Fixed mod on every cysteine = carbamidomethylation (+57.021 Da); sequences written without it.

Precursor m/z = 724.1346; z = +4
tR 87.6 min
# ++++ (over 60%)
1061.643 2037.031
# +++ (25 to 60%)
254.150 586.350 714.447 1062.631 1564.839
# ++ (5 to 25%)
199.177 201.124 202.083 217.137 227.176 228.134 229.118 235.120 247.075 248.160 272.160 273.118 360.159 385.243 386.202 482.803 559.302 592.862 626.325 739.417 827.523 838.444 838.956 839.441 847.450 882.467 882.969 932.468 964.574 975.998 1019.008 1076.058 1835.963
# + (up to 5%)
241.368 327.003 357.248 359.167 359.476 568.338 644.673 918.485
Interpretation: GTIIMNLLSDAAQ(deam)SETWPHIKPQITK (good, 95%)
Modified residues: deamidation on Q13
Formula: C129H209N33O40S
Calculated monoisotopic mass: 2892.5055 Da
Precursor mass error: +1.3 ppm
Intensity explained: 56%
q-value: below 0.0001
Taxon: Sordaria macrospora
Precursor neutral mass: 2892.509 Da
Order taken from the database: G1-I3, M5-L7, L8-S9, E15-W17, P22-I24, T25-K26
Matched peaks: internal LS 201.124 | internal II 227.176 | internal NL 228.134 | internal PH 235.120 | y_2 248.160 | b_3-H2O 254.150 | b_3 272.160 | a_4 357.248 | b_4 385.243 | y_8²⁺ 482.803 | y_5-H2O 568.338 | y_5 586.350 | y_6 714.447 | y_12²⁺ 739.417 | y_7 827.523 | y_14-H2O²⁺ 838.444 | y_14²⁺ 847.450 | y_15²⁺ 882.969 | y_16²⁺ 918.485 | y_17²⁺ 975.998 | y_9 1061.643 | y_19²⁺ 1076.058 | y_13 1564.839 | y_16 1835.963

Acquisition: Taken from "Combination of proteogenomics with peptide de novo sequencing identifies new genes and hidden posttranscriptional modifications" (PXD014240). The sample material stems from Sordaria macrospora. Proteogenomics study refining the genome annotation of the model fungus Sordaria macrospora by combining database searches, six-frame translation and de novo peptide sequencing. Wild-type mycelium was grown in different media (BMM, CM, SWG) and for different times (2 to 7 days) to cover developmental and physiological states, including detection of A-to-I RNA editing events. Experimental condition: strain: R19027 (wild type); genotype: wild type; genome: PRJNA391581; material: mycelium; time: 7 days; medium: BMM liquid medium; method: trypsin digestion, pH 8. Protein cleavage by trypsin.